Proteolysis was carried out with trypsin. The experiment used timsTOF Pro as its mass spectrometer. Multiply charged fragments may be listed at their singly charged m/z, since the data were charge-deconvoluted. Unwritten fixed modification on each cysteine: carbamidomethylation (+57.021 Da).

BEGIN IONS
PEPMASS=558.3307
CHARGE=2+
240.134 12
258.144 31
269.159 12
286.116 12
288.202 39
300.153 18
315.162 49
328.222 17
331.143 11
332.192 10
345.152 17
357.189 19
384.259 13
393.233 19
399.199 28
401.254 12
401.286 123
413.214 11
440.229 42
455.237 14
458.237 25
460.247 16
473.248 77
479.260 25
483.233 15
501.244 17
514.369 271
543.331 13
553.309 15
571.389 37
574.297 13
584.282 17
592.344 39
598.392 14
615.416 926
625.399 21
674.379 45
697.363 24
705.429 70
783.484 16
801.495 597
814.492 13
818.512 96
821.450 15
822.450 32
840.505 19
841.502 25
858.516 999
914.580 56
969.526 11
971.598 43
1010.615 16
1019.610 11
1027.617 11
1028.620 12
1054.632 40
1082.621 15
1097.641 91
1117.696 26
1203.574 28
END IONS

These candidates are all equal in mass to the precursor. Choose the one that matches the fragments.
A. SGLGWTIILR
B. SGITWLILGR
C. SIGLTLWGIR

The answer is A. Totals of matched b and y ions: 12 for A, 5 for B and 4 for C.

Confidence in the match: almost certain
Identified fragments:
* 858.516 = y7
* 615.416 = y5
* 801.495 = y6
* 514.369 = y4
* 401.286 = y3
* 473.248 = a5
* 315.162 = b4
* 971.598 = y8
* 288.202 = y2
* 258.144 = b3
* 458.237 = int(LGWT)
* 697.363 = b7-H2O
* 357.189 = int(LGW)
* 840.505 = y7-H2O
* 501.244 = b5
* 584.282 = b6-H2O
* 345.152 = int(GWT)
* 328.222 = int(TII)
* 783.484 = y6-H2O
* 1010.615 = y9-H2O
* 483.233 = b5-H2O
* 598.392 = y5-NH3
* 384.259 = y3-NH3
* 240.134 = b3-H2O
* 1028.620 = y9
* 401.254 = y6++